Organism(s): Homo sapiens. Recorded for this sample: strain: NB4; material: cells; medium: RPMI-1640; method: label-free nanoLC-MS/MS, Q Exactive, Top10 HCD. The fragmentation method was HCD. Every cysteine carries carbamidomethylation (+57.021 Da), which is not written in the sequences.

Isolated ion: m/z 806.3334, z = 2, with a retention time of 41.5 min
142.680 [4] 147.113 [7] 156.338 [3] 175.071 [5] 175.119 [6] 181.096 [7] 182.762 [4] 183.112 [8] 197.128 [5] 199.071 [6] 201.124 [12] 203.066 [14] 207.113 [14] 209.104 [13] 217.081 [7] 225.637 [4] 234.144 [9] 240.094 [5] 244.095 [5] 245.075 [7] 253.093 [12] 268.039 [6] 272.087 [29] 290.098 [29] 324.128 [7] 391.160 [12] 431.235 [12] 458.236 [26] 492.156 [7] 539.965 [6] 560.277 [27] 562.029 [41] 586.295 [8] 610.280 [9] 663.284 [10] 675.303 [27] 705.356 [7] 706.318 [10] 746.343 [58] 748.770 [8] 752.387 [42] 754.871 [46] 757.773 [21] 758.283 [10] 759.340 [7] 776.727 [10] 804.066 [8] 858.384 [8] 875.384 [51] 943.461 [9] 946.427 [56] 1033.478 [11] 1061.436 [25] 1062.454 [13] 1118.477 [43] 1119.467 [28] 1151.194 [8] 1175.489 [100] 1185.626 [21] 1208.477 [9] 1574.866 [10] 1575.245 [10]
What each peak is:
175.119 y1 +R
431.235 y4 +GQA
560.277 y5 +E
675.303 y6 +D
746.343 y7 +A
875.384 y8 +Q(+0.98)
946.427 y9 +A
1061.436 y10 +D
1118.477 y11 +G
1175.489 y12 +G
203.066 b2 +SD
290.098 b3 +S
272.087 b3-18
175.071 a2
217.081 int(DE-28)
245.075 int(DE)
Plausible peptides: {"SDSFGGDAQ(+0.98)ADEGQAR": 0.99}
Chemical formula: C63H94N20O30 | Calculated monoisotopic mass: 1610.6445 Da | Precursor error: +4.8 ppm | Backbone bonds with an ion: 12 of 15 | Residues the ladder does not order: S1-D2, G13-A15